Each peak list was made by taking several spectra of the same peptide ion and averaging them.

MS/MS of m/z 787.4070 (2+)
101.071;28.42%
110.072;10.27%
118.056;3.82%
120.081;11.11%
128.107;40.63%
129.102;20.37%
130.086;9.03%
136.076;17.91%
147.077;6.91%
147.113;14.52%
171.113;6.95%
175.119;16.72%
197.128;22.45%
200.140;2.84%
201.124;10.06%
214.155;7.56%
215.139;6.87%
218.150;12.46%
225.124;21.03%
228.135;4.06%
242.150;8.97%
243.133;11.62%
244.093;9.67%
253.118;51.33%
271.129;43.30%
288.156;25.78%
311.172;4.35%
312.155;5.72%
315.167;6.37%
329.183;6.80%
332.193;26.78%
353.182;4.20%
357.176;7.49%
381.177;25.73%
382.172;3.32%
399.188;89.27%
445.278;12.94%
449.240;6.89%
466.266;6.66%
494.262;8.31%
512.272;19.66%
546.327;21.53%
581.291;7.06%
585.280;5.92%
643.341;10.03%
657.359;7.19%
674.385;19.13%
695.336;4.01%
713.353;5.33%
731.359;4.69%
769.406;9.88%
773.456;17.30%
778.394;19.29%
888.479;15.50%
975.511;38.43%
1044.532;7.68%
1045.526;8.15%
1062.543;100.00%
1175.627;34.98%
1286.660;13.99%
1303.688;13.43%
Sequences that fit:
- [Acetyl]-IDQLSSDVQTLNAK [99%]
Molecular formula: C66H112N18O26; Calculated monoisotopic mass: 1572.7995 Da; Protein: Major outer membrane lipoprotein Lpp (lpp, P69776); Organism: Escherichia coli
Peak annotations:
- y1, 147.113
- y2, 218.150
- y3, 332.193
- y4, 445.278
- y5, 546.327
- y6, 674.385
- y7, 773.456
- y8, 888.479
- y9, 975.511
- y10, 1062.543
- y11, 1175.627
- y12, 1303.688
- b2, 271.129
- b3, 399.188
- b4, 512.272
- y1-H2O, 129.102
- y1-NH3, 130.086
- y2-H2O, 200.140
- y2-NH3, 201.124
- y3-NH3, 315.167
- y6-NH3, 657.359
- y10-H2O, 1044.532
- y10-NH3, 1045.526
- y12-NH3, 1286.660
- y12-H2O++, 643.341
- b2-H2O, 253.118
- b3-H2O, 381.177
- b4-H2O, 494.262
- b5-H2O, 581.291
- a1, 128.107
- a2, 243.133
- internal TL-H2O, 197.128
- internal QL-CO, 214.155
- internal TL, 215.139
- internal VQ, 228.135
- internal QL, 242.150
- internal DQ, 244.093
- internal LSS, 288.156
- internal QLS-H2O, 311.172
- internal QLS, 329.183
- internal DQL, 357.176
- immonium Q, 101.071

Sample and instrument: The sample analysed here came from Escherichia coli. The fragments were produced by HCD.